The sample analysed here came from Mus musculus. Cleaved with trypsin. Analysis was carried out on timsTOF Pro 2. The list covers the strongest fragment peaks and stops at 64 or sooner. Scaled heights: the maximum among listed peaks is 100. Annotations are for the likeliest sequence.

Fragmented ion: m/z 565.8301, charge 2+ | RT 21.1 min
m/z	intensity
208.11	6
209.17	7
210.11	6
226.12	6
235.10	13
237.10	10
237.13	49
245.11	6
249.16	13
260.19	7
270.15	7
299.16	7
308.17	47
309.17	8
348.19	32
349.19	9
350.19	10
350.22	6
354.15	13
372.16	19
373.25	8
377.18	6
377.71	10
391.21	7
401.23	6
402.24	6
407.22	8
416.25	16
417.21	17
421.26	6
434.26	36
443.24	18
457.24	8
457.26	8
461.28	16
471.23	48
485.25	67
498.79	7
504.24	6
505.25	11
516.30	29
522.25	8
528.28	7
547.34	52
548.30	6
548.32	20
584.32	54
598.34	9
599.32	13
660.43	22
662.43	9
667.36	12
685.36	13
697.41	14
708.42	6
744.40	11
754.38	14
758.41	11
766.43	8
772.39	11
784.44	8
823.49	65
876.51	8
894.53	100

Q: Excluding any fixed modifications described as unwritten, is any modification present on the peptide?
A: No reportable modification.

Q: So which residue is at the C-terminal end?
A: Residue: lysine (K).

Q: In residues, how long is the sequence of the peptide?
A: 10 residues in total.

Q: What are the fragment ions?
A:
| m/z | ion |
|---|---|
| 894.53 | y8 |
| 485.25 | internal HAYI |
| 823.49 | y7 |
| 584.32 | b5 |
| 547.34 | y5 |
| 237.13 | b2 |
| 471.23 | b4 |
| 308.17 | b3 |
| 434.26 | y4 |
| 348.19 | internal AYI |
| 516.30 | y9++ |
| 660.43 | y6 |
| 372.16 | internal HAY |
| 443.24 | a4 |
| 416.25 | y4-H2O |
| 697.41 | b6 |
| 766.43 | b7-H2O |
| 876.51 | y8-H2O |
| 784.44 | b7 |

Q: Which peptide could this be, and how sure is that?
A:
1. VHAYIISSLK [99%]

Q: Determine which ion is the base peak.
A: Identity of m/z 894.53: y8 - the last 8 residues (AYIISSLK), charge 1+.

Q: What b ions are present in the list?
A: b2, b3, b4, b5, b6 and b7.

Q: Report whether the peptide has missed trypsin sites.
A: None.

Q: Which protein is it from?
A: EH domain-containing protein 3 (Ehd3, Q9QXY6), residues 306 to 315 (not unique: other genes encoding it, 1).